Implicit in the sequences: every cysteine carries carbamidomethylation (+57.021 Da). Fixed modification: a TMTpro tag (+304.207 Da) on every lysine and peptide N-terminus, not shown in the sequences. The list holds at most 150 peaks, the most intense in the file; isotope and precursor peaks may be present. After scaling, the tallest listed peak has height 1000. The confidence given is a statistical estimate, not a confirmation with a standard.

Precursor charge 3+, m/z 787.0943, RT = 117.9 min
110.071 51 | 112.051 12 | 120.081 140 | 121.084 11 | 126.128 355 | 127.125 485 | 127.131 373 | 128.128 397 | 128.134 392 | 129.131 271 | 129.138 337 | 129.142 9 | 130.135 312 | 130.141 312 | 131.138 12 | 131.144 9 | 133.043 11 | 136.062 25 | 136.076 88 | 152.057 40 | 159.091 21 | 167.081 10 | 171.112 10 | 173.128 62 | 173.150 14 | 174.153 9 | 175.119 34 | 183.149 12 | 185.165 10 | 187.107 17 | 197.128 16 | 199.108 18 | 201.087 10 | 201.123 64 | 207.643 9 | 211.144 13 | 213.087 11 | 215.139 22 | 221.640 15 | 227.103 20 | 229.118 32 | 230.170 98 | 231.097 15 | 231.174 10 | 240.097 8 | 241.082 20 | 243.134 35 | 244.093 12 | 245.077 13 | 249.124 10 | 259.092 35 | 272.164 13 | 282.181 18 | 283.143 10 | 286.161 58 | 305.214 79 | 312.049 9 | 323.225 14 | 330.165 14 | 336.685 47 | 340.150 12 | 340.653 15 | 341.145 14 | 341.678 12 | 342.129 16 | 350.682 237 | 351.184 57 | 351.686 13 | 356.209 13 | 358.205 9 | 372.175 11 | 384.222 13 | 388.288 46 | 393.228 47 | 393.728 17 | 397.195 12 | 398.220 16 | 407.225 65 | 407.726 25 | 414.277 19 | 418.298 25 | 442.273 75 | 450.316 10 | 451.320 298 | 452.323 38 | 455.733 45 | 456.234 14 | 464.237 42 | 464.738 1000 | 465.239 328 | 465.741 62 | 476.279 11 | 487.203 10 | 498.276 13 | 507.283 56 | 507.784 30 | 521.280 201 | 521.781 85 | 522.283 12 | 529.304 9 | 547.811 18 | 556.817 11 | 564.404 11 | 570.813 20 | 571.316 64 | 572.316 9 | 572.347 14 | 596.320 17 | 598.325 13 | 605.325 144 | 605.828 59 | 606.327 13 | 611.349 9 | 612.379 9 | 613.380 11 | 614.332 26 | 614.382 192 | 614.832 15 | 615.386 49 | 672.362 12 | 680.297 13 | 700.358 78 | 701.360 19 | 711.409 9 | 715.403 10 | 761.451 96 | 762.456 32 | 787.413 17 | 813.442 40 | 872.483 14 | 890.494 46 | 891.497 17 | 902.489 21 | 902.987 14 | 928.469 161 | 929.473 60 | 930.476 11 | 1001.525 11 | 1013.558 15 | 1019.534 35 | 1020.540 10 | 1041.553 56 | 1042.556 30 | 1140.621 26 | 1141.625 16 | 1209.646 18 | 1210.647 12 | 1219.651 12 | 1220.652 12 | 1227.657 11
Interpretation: HEEIDLVSLEEFYK (0.99)
Monoisotopic mass: 2358.2604 Da | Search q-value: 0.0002 | Order taken from the database: none
Identified fragments: 110.071 is H immonium, 120.081 is F immonium, 121.084 is F immonium isotope, 126.128 is reporter ion, 127.125 is reporter ion, 127.131 is reporter ion, 128.128 is reporter ion, 128.134 is reporter ion, 129.131 is reporter ion, 129.138 is reporter ion, 129.142 is reporter ion, 130.135 is reporter ion, 130.141 is reporter ion, 131.138 is reporter ion, 131.144 is reporter ion, 136.076 is Y immonium, 173.128 is internal SL-28, 187.107 is internal VS, 201.123 is internal SL, 215.139 is internal EI-28, 221.640 is b1^2, 229.118 is internal ID, 231.097 is internal EE-28, 241.082 is internal EE-18, 243.134 is internal EI, 259.092 is internal EE, 286.161 is b2^2, 305.214 is cleaved tag, 330.165 is internal SLE, 341.678 is b3-18^2, 350.682 is b3^2, 351.184 is b3^2 isotope, 351.686 is b3^2 2nd isotope, 372.175 is internal EEI, 398.220 is b4-18^2, 407.225 is b4^2, 407.726 is b4^2 isotope, 414.277 is a1, 442.273 is b1, 451.320 is y1, 452.323 is y1 isotope, 455.733 is b5-18^2, 456.234 is b5-18^2 isotope, 464.738 is b5^2, 465.239 is b5^2 isotope, 465.741 is b5^2 2nd isotope, 487.203 is internal EEID, 521.280 is b6^2, 521.781 is b6^2 isotope, 522.283 is b6^2 2nd isotope, 570.813 is b7^2, 571.316 is b2, 572.316 is b2 isotope, 605.325 is b8-18^2, 605.828 is b8-18^2 isotope, 606.327 is b8-18^2 2nd isotope, 614.332 is b8^2, 614.382 is y2, 614.832 is b8^2 isotope, 615.386 is y2 isotope, 672.362 is a3, 700.358 is b3, 701.360 is b3 isotope, 761.451 is y3, 762.456 is y3 isotope, 813.442 is b4, 872.483 is y4-18, 890.494 is y4, 891.497 is y4 isotope, 928.469 is b5, 929.473 is b5 isotope, 930.476 is b5 2nd isotope, 1001.525 is y5-18, 1013.558 is a6, 1019.534 is y5, 1020.540 is y5 isotope, 1041.553 is b6, 1042.556 is b6 isotope, 1140.621 is b7, 1141.625 is b7 isotope, 1209.646 is b8-18, 1210.647 is b8-18 isotope, 1219.651 is y7, 1220.652 is y7 isotope, 1227.657 is b8

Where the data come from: Sample organism: Homo sapiens. Proteins were subjected to digestion with trypsin. Instrument: Orbitrap Exploris 480; fragmentation: HCD.